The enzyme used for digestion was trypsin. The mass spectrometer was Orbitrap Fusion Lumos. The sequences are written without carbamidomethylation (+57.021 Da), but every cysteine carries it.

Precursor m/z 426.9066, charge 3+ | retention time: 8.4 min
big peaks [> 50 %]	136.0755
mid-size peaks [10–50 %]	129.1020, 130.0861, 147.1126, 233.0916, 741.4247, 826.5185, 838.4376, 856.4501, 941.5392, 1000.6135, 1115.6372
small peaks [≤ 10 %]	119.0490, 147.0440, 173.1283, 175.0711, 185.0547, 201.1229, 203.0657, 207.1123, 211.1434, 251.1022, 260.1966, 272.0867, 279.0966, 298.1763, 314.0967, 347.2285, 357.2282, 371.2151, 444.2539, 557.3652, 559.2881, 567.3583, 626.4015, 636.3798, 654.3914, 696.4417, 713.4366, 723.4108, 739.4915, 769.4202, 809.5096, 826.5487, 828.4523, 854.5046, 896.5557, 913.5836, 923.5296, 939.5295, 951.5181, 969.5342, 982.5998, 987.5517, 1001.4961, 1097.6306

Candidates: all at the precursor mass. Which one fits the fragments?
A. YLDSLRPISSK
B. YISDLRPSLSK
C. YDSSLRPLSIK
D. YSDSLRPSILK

C, that is, YDSSLRPLSIK.

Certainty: 99%
Peak assignments: y_1 at 147.1126, y_2 at 260.1966, y_3 at 347.2285, y_5 at 557.3652, y_7 at 826.5487, y_8 at 913.5836, y_9 at 1000.6135, y_10 at 1115.6372, b_2 at 279.0966, y_1-18 at 129.1020, y_1-17 at 130.0861, y_6-17 at 696.4417, y_8-17 at 896.5557, y_9-18 at 982.5998, y_10-18 at 1097.6306, b_9-18 at 1001.4961, a_2 at 251.1022, int(SL-28) at 173.1283, int(SS) at 175.0711, int(DS-18) at 185.0547, int(SL) at 201.1229, int(DS) at 203.0657, int(PL) at 211.1434, int(PLS) at 298.1763, int(SSLR) at 444.2539, immonium Y at 136.0755